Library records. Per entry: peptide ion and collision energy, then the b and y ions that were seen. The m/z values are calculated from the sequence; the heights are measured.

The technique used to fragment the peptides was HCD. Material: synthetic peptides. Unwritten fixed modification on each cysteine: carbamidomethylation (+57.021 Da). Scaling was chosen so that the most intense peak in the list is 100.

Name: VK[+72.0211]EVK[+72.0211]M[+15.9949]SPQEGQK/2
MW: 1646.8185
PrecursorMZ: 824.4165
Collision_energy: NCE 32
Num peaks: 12
300.192 100 b2
332.193 8 y3
429.234 16 b3
461.235 21 y4
528.303 2 b4
686.347 22 y6
773.379 14 y7
920.414 19 y8
962.486 9 b7
1120.530 11 y9
1219.599 32 y10
1348.641 8 y11

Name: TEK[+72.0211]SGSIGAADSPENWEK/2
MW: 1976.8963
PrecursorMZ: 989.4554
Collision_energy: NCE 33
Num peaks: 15
147.113 11 y1
231.098 12 b2
431.214 33 b3
462.235 11 y3
576.278 30 y4
802.373 45 y6
889.405 51 y7
1004.432 15 y8
1075.469 40 y9
1146.506 17 y10
1203.528 100 y11
1316.612 20 y12
1403.644 11 y13
1460.665 12 y14
1547.697 16 y15

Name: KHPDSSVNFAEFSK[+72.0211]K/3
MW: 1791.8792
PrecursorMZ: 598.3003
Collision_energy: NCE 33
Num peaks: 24
147.113 35 y1
266.161 25 b2
291.168 9 y4(2+)
326.656 2 b6(2+)
347.229 78 y2
376.190 7 b7(2+)
433.212 17 b8(2+)
434.261 66 y3
478.241 5 b4
506.746 12 b9(2+)
542.265 5 b10(2+)
565.273 7 b5
581.329 80 y4
652.305 28 b6
680.320 5 b12(2+)
710.372 91 y5
751.373 29 b7
781.409 100 y6
865.416 65 b8
928.477 29 y7
1012.485 13 b9
1042.520 26 y8
1083.522 7 b10
1212.564 3 b11

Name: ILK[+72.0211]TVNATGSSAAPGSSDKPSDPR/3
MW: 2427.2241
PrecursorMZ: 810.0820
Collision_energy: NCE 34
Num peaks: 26
175.119 8 y1
227.175 4 b2
272.172 100 y2
314.207 3 b5(2+)
427.292 10 b3
528.339 2 b4
571.283 4 y5
571.775 1 y11(2+)
686.329 1 y14(2+)
699.378 4 y6
741.451 1 b6
808.879 1 y17(2+)
812.488 1 b7
844.398 1 y18(2+)
901.419 3 y19(2+)
901.437 3 y8
950.953 1 y20(2+)
1001.477 1 y21(2+)
1045.491 1 y10
1142.544 16 y11
1213.581 3 y12
1284.618 1 y13
1371.650 1 y14
1458.682 1 y15
1515.703 1 y16
1616.751 1 y17

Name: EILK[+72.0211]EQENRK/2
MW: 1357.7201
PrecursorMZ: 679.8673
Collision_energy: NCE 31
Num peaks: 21
147.113 20 y1
243.134 73 b2
303.214 7 y2
356.218 10 b3
402.204 4 y6(2+)
417.257 27 y3
502.262 43 y7(2+)
546.299 23 y4
556.334 10 b4
558.804 87 y8(2+)
606.815 2 b9(2+)
615.346 21 y9(2+)
674.358 38 y5
685.377 3 b5
803.401 100 y6
813.435 1 b6
942.478 1 b7
1003.517 60 y7
1116.601 52 y8
1212.622 2 b9
1229.685 1 y9

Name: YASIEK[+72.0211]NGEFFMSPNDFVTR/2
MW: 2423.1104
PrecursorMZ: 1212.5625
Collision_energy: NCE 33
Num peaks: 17
175.119 36 y1
235.108 26 b2
276.167 14 y2
322.140 33 b3
375.235 17 y3
522.303 60 y4
564.266 11 b5
848.426 100 y7
935.447 89 b8
935.458 89 y8
1066.499 49 y9
1213.567 62 y10
1360.635 60 y11
1489.667 14 b12
1489.678 14 y12
1546.699 46 y13
1660.742 41 y14

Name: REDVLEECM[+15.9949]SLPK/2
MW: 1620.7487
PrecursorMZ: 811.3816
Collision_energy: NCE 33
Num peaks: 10
147.113 42 y1
244.166 100 y2
357.250 9 y3
401.178 19 b3
436.211 7 b7(2+)
444.282 8 y4
500.246 10 b4
613.330 14 b5
742.373 18 b6
871.416 20 b7

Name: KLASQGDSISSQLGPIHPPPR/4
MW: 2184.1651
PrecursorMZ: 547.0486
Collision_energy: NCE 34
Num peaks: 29
175.119 58 y1
233.642 4 y4(2+)
272.172 3 y2
293.171 2 b6(2+)
302.172 8 y5(2+)
313.223 6 b3
350.685 3 b7(2+)
369.224 10 y3
394.201 3 b8(2+)
400.255 3 b4
407.240 5 y7(2+)
435.751 29 y8(2+)
466.277 100 y4
492.293 23 y9(2+)
494.259 2 b10(2+)
528.314 3 b5
556.322 5 y10(2+)
585.336 3 b6
599.838 13 y11(2+)
603.336 21 y5
643.354 22 y12(2+)
658.346 7 b13(2+)
700.362 15 b7
787.394 38 b8
813.473 14 y7
870.494 25 y8
900.479 11 b9
983.578 9 y9
1202.601 3 b12

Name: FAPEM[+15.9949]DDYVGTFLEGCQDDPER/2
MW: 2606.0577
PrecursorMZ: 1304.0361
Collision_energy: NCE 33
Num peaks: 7
175.119 22 y1
401.214 100 y3
516.241 16 y4
631.268 5 y5
759.327 6 y6
976.379 4 y8
1523.643 10 y13

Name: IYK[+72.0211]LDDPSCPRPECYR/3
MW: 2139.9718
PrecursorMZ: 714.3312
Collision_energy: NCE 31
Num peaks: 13
175.119 30 y1
277.155 7 b2
338.182 1 y2
477.271 20 b3
498.213 1 y3
569.250 3 y8(2+)
627.255 1 y4
705.382 1 b5
718.806 100 y11(2+)
776.319 12 y12(2+)
917.461 1 b7
1004.494 18 b8
1436.604 1 y11

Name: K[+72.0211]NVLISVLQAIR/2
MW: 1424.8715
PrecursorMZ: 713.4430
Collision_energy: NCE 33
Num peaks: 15
175.119 15 y1
288.203 4 y2
315.166 76 b2
359.240 6 y3
414.235 79 b3
487.299 8 y4
527.319 14 b4
600.383 15 y5
640.403 3 b5
699.451 13 y6
786.483 96 y7
899.567 87 y8
1012.651 100 y9
1111.720 49 y10
1225.763 19 y11

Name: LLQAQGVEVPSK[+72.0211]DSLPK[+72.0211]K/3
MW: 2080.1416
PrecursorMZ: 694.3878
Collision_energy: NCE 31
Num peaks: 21
147.113 100 y1
227.175 12 b2
347.229 6 y2
355.234 16 b3
426.271 4 b4
444.282 64 y3
523.790 5 y8(2+)
554.330 7 b5
557.366 11 y4
572.316 63 y9(2+)
611.351 7 b6
644.398 30 y5
710.420 16 b7
759.425 15 y6
764.417 1 y13(2+)
839.462 18 b8
938.531 8 b9
959.541 15 y7
1046.573 20 y8
1143.626 38 y9
1242.694 6 y10

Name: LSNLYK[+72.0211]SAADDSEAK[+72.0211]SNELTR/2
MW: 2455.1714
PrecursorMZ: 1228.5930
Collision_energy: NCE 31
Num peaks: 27
175.119 26 y1
276.167 36 y2
315.166 81 b3
389.251 2 y3
428.250 56 b4
518.293 6 y4
591.314 50 b5
632.336 13 y5
661.315 27 y11(2+)
719.368 64 y6
791.430 41 b6
833.382 4 y15(2+)
878.462 16 b7
919.484 55 y7
933.440 7 y16(2+)
949.499 16 b8
990.521 53 y8
1014.971 20 y17(2+)
1020.536 18 b9
1119.564 37 y9
1135.563 12 b10
1206.596 45 y10
1321.623 16 y11
1436.650 47 y12
1507.687 76 y13
1578.724 35 y14
1665.756 100 y15

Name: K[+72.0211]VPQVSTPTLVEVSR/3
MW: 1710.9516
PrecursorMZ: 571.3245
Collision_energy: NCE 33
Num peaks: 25
175.119 15 y1
199.126 1 b3(2+)
262.151 9 y2
263.155 6 b4(2+)
295.169 2 y5(2+)
300.192 33 b2
312.689 2 b5(2+)
361.219 25 y3
397.245 4 b3
450.761 39 y8(2+)
490.262 63 y4
501.285 3 y9(2+)
525.303 33 b4
589.330 78 y5
624.372 14 b5
702.414 58 y6
706.891 1 y13(2+)
711.404 3 b6
803.462 47 y7
812.451 7 b7
900.515 100 y8
1001.563 10 y9
1010.552 1 b9
1088.595 11 y10
1187.663 6 y11